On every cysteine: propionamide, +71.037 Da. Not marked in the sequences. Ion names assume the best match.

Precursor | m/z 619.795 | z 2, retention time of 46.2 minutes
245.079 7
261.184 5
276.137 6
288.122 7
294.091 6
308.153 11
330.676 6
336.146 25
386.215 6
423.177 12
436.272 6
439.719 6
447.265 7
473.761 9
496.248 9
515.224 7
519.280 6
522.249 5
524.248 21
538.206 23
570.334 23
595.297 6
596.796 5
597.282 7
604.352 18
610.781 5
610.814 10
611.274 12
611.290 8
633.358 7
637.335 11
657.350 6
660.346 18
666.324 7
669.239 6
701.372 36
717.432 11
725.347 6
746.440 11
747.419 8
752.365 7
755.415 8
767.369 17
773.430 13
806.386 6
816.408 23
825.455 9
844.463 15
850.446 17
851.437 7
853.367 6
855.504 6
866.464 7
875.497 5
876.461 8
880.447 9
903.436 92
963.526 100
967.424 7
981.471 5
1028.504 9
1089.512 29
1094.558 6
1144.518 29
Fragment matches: 386.215 y_3 +NPR, 570.334 y_5 +LA, 701.372 y_6 +M, 816.408 y_7 +D, 423.177 b_3 +[Formyl]-HWA, 538.206 b_4 +D, 669.239 b_5 +M, 853.367 b_7 +LA, 967.424 b_8 +N, 610.781 p-H2O 2+, 611.274 p-NH3 2+
Candidates: {"[Formyl]-HWADMLANPR": "more likely than not"}

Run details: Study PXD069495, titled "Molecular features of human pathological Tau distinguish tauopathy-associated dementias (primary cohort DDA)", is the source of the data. The sample was obtained from Homo sapiens. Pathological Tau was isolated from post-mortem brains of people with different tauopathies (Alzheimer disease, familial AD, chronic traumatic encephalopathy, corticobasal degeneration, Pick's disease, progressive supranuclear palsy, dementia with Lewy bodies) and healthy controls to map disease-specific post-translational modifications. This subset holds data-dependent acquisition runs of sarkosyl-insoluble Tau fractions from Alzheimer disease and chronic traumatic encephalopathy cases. Sample details: material: cerebral cortex; clinical group: chronic traumatic encephalopathy; extract: sarkosyl-insoluble fraction. Protein digestion was performed with trypsin. The spectra were recorded on timsTOF Pro.